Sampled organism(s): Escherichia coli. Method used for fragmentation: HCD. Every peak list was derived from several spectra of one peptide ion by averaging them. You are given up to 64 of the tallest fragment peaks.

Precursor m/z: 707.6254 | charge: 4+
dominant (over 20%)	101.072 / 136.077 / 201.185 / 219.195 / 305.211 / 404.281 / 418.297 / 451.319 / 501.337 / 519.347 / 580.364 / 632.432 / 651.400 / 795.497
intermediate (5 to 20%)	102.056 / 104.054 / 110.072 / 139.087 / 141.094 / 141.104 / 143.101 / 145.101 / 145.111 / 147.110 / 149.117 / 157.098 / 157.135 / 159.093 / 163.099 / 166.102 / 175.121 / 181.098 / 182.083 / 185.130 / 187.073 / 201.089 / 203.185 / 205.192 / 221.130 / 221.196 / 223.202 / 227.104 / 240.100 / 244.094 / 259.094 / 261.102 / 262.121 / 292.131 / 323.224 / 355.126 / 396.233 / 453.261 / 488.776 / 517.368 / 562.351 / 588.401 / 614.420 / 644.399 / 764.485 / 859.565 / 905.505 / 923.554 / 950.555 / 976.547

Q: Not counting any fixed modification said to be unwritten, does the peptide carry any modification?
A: Yes. To report: an iTRAQ 8-plex tag on the N-terminus and an iTRAQ 8-plex tag on K19.

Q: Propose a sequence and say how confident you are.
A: (itraq8)-LTIYQQDAMTFNFGELAEK(itraq8), 0.99

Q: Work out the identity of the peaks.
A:
- imm. Q, 101.072
- imm. E, 102.056
- imm. M, 104.054
- imm. Y, 136.077
- int LA-CO, 157.135
- int LA, 185.130
- int DA, 187.073
- int AE, 201.089
- int QD, 244.094
- int FN, 262.121
- int YQ, 292.131
- intact tag, 305.211
- b1, 418.297
- y1, 451.319
- b2-H2O, 501.337
- b2, 519.347
- y2-H2O, 562.351
- y2, 580.364
- b3-H2O, 614.420
- b3, 632.432
- y3, 651.400
- y4, 764.485
- b4, 795.497
- b5, 923.554
- y6, 950.555

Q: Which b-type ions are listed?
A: b1, b2, b3, b4 and b5.